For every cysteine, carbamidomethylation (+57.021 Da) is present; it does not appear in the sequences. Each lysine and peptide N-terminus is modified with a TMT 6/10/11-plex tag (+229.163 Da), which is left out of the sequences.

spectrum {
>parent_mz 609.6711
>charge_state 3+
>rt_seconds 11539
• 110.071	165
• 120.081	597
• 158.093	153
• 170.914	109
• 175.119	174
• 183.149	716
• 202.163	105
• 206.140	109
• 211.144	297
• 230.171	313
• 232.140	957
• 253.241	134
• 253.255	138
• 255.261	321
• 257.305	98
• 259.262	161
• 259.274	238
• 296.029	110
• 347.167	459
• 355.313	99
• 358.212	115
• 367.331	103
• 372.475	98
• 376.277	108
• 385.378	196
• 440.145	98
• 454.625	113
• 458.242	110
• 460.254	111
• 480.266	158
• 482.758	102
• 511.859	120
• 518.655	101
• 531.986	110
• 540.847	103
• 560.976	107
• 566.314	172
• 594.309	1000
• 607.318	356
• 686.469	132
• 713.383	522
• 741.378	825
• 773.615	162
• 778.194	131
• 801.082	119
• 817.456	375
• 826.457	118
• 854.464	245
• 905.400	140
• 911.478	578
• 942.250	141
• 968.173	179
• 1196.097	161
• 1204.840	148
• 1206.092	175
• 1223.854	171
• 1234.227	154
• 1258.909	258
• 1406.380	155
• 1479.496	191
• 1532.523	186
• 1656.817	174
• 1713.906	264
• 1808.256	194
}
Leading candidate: YSNFLGVPIFLN[Deamidated]GR, 99%
Chemical formula: C84[13C]4H132N19[15N]O22; Calculated mass: 1825.9930 Da; Precursor error: -0.8 ppm; Intensity explained: 55%; Bonds covered: 11 of 13; Precursor neutral mass: 1825.991 Da; Order not shown by the fragments: Y1-S2, P8-I9
Labelled peaks:
120.081 → imm F
158.093 → y1-NH3
175.119 → y1
183.149 → int PI-CO
211.144 → int PI
230.171 → cleaved tag
232.140 → y2
347.167 → y3
358.212 → int PIF
460.254 → y4
480.266 → b2
566.314 → a3
594.309 → b3
607.318 → y5
713.383 → a4
741.378 → b4
817.456 → y7
854.464 → b5
911.478 → b6

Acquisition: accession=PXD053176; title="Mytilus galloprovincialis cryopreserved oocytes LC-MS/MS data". This one is from Mytilus galloprovincialis. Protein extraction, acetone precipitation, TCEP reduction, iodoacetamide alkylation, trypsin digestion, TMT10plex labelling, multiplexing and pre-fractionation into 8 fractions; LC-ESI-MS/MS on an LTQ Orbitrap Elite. Sample conditions: material: oocytes; multiplexed conditions: seawater control, DMSO 1.5 M, ethylene glycol 1.5 M, each cryoprotectant with flash freezing or monitored slow freezing; fraction: 8. The digesting enzyme was trypsin. The mass spectrometer was LTQ Orbitrap Elite.